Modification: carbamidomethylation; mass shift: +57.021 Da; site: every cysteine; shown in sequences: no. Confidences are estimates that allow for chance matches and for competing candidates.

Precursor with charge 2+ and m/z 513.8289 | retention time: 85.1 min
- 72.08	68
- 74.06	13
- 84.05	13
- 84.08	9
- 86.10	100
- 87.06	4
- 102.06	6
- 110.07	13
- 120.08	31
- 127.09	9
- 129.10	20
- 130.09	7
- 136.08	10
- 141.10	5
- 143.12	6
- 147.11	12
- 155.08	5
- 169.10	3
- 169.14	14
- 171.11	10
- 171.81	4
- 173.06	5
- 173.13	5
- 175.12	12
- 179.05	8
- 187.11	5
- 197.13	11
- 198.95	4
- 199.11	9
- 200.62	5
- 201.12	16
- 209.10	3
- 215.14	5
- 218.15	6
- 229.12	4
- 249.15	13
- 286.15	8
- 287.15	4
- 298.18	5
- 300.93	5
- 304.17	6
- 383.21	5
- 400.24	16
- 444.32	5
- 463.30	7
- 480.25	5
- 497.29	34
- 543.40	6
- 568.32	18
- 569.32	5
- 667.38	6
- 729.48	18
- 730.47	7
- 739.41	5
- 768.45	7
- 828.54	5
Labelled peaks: 147.11 = y1 +K, 218.15 = y2 +A, 444.32 = y4 +LI, 543.40 = y5 +V, 729.48 = y6 +W, 828.54 = y7 +V, 463.30 = y8^2 +P, 199.11 = b2 +TP, 298.18 = b3 +V, 129.10 = y1-H2O, 130.09 = y1-NH3, 201.12 = y2-NH3, 74.06 = a1, 171.11 = a2, 169.14 = int PV-CO, 197.13 = int PV, 383.21 = int PVW, 72.08 = imm(V), 84.08 = imm(K-NH3), 86.10 = imm(L/I)
Suggested sequence: TPVWVLIAK (confidence 85%)
PTMs: none | Chemical formula: C51H83N11O11 | Calculated mass: 1025.6274 Da | Error: +15.5 ppm | Explained intensity: 53% | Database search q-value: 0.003 | Organism: Homo sapiens | Peptide ends: one end was not made by the enzyme

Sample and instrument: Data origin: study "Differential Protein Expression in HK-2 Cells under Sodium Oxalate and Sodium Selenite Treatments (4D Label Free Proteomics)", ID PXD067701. Source organism: Homo sapiens. The sample: strain: HK-2; material: cells; treatment: sodium oxalate. Digestion was done with trypsin. Which instrument and fragmentation? Q Exactive and HCD.